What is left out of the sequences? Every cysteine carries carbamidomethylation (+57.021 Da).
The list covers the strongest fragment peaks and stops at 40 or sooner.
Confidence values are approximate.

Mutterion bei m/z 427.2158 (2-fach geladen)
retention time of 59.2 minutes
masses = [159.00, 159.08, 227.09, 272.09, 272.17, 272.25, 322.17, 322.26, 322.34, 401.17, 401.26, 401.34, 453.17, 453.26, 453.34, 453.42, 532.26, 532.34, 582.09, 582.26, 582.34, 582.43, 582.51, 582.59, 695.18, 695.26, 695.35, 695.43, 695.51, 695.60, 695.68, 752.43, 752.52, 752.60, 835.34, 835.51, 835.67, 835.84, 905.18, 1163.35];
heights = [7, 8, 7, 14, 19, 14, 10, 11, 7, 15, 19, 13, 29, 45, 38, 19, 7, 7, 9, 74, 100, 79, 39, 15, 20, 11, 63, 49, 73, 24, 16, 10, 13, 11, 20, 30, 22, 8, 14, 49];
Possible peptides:
1. TGLEMFR (fair)
2. TGIEMFR (speculative)
These differ only by I and L, which have the same mass.
Observed mass: 852.417 Da
Fragment ions for the first candidate: 159.08 = b2 | 272.17 = b3 | 322.26 = y2 | 401.26 = b4 | 453.26 = y3 | 532.26 = b5 | 582.34 = y4 | 695.51 = y5 | 752.52 = y6

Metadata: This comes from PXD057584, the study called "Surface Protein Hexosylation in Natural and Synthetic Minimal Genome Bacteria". Species listed for the study: Mycoplasmoides genitalium G37 and Mycoplasma mycoides subsp. capri str. GM12. Conditions of this sample: strain: JCVI-Syn3A; material: membrane-enriched cell fraction; genotype: synthetic minimal genome; medium: SP4 medium with 3 mg/mL maltose; time: stationary phase; extract: trypsin/Lys-C digest, C18 cleanup. Digestion: trypsin. Source instrument: LTQ Orbitrap Velos Pro. MS2 resolution: low (0.5 m/z tolerance).